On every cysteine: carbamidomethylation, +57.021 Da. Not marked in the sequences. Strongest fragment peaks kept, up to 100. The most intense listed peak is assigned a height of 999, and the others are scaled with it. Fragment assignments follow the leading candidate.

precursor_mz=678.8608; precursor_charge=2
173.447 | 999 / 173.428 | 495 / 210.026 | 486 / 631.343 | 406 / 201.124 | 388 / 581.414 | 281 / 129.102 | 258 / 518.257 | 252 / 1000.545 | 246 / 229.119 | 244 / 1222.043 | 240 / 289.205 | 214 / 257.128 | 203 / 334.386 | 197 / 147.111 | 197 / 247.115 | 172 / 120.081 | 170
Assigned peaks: 147.111 y1 | 518.257 y4 | 631.343 y5 | 1000.545 y8 | 229.119 b2 | 129.102 y1-18 | 201.124 a2
Match: DLQQQILEQNK (0.99)
Precursor mass error: +1.9 ppm; Cleavages seen: 5 of 10; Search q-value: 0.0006; Protein: CEP295 N-terminal-like protein (Cep295nl, Q497N6); Organism: Mus musculus; Residues whose order the peaks leave open: D1-L2, Q4-I6, E8-N10

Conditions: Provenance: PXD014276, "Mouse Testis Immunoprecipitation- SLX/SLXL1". Origin (species): Mus musculus. Recorded for this sample: material: testis lysate; treatment: SLX/SLXL1 antibody immunoprecipitation. The protease here was trypsin. Ion dissociation was performed by HCD.